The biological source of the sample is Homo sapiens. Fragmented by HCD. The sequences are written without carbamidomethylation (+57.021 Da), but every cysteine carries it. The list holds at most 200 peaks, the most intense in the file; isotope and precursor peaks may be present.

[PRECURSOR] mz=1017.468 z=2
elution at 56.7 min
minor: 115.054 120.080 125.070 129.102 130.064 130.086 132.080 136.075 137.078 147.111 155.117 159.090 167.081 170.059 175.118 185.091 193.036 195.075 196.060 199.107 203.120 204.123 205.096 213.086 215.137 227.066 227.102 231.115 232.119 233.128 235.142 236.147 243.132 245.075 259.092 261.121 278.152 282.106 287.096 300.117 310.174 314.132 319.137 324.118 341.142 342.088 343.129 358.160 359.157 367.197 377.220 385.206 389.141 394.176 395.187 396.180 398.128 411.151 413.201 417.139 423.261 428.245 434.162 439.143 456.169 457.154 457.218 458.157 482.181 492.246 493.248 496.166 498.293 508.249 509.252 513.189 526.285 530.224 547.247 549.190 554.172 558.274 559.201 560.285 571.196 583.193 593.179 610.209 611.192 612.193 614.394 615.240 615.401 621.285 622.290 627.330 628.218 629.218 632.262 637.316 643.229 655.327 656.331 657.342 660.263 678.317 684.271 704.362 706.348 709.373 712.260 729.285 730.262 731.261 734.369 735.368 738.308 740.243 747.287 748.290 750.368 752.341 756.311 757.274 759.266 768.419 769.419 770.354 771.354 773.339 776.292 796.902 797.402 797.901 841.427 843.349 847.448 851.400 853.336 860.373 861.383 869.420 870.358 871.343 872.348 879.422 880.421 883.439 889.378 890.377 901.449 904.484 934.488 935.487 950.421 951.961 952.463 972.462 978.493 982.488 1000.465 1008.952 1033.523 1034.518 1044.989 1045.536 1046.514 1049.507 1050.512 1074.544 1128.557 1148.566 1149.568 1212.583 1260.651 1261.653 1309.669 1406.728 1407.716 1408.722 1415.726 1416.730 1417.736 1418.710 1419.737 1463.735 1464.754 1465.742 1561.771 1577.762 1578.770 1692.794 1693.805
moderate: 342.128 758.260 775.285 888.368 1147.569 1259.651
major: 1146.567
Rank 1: DPEDNGFIPDSLLEDVMK
Posterior probability: 0.99
Mods: none
Calculated mass: 2032.9299 Da
Backbone bonds with an ion: 16 of 17
Organism: Homo sapiens
Matched peaks:
147.11  y1
278.15  y2
377.22  y3
492.25  y4
621.29  y5
734.37  y6
847.45  y7
934.49  y8
1049.51  y9
1146.57  y10
1259.65  y11
1406.73  y12
1463.74  y13
1692.79  y15
213.09  b2
342.13  b3
457.15  b4
571.20  b5
628.22  b6
775.29  b7
888.37  b8
129.10  y1-H2O
130.09  y1-NH3
1128.56  y10-H2O
195.08  b2-H2O
324.12  b3-H2O
439.14  b4-H2O
554.17  b5-NH3
610.21  b6-H2O
611.19  b6-NH3
757.27  b7-H2O
758.26  b7-NH3
870.36  b8-H2O
871.34  b8-NH3
185.09  a2
314.13  a3
747.29  a7
860.37  a8
1008.95  parent-NH3 2+
199.11  int PE-CO
203.12  int VM-CO
205.10  int GF
215.14  int LE-CO
227.07  int ED-H2O
227.10  int PE
231.12  int VM
243.13  int LE
245.08  int ED
282.11  int PDS-H2O
287.10  int DNG
300.12  int PDS
319.14  int NGF
358.16  int LED
413.20  int IPDS
434.16  int DNGF
456.17  int PEDN
513.19  int PEDNG
526.29  int PDSLL
655.33  int PDSLLE
660.26  int PEDNGF
120.08  imm. F
204.12  int VM-CO iso1
232.12  int VM iso1
343.13  b3 iso1
458.16  b4 iso1
493.25  y4 iso1
612.19  b6-NH3 iso1
622.29  y5 iso1
629.22  b6 iso1
656.33  int PDSLLE iso1
735.37  y6 iso1
748.29  a7 iso1
759.27  b7-NH3 iso1
776.29  b7 iso1
861.38  a8 iso1
872.35  b8-NH3 iso1
889.38  b8 iso1
890.38  b8 iso2
935.49  y8 iso1
1050.51  y9 iso1
1147.57  y10 iso1
1148.57  y10 iso2
1149.57  y10 iso3
1260.65  y11 iso1
1261.65  y11 iso2
1693.81  y15 iso1